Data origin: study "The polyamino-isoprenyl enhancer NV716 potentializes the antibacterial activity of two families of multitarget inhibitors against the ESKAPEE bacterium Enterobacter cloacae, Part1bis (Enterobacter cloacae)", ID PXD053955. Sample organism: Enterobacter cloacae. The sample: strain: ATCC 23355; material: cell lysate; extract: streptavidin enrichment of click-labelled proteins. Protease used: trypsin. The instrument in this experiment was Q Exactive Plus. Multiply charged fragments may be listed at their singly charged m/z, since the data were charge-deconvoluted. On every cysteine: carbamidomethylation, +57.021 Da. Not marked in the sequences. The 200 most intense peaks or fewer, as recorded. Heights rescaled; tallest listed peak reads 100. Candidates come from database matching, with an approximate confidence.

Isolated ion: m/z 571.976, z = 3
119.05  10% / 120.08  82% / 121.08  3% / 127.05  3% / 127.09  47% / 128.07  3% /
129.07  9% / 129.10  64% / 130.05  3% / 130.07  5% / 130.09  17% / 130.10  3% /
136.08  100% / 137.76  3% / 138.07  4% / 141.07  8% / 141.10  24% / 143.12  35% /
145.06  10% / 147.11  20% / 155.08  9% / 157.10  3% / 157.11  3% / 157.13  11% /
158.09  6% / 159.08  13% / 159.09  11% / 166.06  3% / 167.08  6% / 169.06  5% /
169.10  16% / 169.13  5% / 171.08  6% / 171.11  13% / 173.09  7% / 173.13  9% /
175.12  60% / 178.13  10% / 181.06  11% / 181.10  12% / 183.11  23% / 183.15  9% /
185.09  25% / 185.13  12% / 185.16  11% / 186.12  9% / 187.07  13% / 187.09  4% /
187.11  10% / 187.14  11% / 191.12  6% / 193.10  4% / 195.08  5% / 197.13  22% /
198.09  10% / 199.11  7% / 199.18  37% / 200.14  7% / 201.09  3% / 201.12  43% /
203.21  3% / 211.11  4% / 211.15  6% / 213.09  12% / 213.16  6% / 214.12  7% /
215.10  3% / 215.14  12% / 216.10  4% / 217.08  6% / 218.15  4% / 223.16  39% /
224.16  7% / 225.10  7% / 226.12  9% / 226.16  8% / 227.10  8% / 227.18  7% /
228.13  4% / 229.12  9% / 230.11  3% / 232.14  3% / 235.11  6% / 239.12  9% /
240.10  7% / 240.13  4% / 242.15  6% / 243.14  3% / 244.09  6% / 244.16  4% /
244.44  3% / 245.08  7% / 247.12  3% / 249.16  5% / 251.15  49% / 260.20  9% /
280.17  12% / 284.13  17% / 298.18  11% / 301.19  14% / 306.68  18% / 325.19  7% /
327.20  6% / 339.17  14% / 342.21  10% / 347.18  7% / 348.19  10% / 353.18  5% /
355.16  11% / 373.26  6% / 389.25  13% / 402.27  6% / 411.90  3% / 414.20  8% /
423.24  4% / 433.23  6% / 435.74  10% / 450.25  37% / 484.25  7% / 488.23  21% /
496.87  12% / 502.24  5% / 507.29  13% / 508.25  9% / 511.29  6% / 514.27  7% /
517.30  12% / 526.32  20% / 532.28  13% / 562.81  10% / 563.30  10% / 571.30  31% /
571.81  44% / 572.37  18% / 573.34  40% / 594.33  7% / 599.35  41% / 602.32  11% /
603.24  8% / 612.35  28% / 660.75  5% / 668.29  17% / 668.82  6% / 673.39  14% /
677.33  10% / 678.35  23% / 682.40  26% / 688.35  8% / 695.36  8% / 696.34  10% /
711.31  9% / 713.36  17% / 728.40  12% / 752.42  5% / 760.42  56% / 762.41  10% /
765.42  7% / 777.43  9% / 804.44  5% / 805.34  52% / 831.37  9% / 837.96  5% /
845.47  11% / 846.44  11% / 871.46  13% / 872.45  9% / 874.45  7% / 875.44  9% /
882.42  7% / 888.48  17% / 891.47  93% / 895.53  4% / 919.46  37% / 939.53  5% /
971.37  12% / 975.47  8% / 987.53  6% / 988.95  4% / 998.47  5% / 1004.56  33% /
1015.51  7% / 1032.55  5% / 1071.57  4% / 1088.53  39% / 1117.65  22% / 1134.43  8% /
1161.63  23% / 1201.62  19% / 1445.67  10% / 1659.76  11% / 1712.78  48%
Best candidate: GLK(carb)AGDQIQSGVDAAIK
Assignment confidence: 0.40
Other possibilities: none in contention
Fragment assignments:
* 129.10 = y1-H2O
* 130.09 = y1-NH3
* 143.12 = a2
* 147.11 = y1
* 171.11 = b2
* 260.20 = y2
* 325.19 = b3-NH3
* 342.21 = b3
* 402.27 = y4
* 435.74 = y9-H2O 2+
* 517.30 = y5
* 673.39 = y7
* 696.34 = b7-NH3
* 713.36 = b7
* 760.42 = y8
* 871.46 = y9-NH3
* 888.48 = y9